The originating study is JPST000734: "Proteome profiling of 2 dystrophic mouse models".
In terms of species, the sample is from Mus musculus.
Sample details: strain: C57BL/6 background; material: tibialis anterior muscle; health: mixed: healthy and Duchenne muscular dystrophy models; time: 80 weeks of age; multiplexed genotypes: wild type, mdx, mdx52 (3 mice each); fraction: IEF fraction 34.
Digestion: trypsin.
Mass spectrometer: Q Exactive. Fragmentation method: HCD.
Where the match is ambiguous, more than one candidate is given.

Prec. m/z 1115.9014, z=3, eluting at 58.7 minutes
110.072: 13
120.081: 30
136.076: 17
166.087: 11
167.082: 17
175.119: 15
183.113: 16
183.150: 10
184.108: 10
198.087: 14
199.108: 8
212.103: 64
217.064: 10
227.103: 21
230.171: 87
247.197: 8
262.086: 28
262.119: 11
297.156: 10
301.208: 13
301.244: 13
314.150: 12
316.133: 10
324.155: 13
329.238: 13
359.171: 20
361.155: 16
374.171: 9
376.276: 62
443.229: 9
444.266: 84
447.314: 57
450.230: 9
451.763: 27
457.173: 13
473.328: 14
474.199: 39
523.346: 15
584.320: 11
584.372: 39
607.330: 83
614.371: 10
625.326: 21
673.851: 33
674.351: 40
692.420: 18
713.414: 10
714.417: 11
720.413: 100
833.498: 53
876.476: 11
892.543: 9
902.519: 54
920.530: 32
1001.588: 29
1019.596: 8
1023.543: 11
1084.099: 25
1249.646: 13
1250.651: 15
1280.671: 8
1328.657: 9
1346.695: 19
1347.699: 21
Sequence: (tmt)-VDYILSVM(ox)NVPNFDFPPEFYEHAK(tmt)
ID confidence: 0.99
Modified residues: a TMT 6/10/11-plex tag on the N-terminus, oxidation on M8 and a TMT 6/10/11-plex tag on K24; Elemental formula: C152[13C]8H231N31[15N]2O43S; Calculated mass: 3344.6833 Da; Precursor error: -0.3 ppm; Cleavages seen: 16 of 23; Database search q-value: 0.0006; Protein match: Guanine nucleotide-binding protein G(s) subunit alpha isoforms XLas (Gnas, Q6R0H7); Protein positions: 867-890; Neutral mass: 3344.682 Da
Assigned peaks: 720.41 [b4], 230.17 [tag ion], 444.27 [b2], 607.33 [b3], 212.10 [internal PN], 376.28 [y1], 447.31 [y2], 902.52 [b6-H2O], 833.50 [b5], 674.35 [y9++ iso1], 584.37 [y3], 474.20 [internal PNFD], 673.85 [y9++], 920.53 [b6], 120.08 [Imm-F], 1001.59 [b7-H2O], 262.09 [internal M(ox)N], 625.33 [y8++], 1347.70 [y9 iso1], 227.10 [internal PE], 359.17 [internal PNF], 1346.70 [y9], 692.42 [a4], 136.08 [Imm-Y], 361.16 [internal VM(ox)N], 1250.65 [y8 iso1], 1249.65 [y8], 329.24 [b1], 324.16 [internal PPE], 110.07 [Imm-H], 301.24 [a1], 1023.54 [y6], 262.12 [internal NF], 876.48 [y5], 184.11 [internal PN-CO], 713.41 [y4], 374.17 [internal PEF], 199.11 [internal PE-CO], 1019.60 [b7], 1280.67 [b9]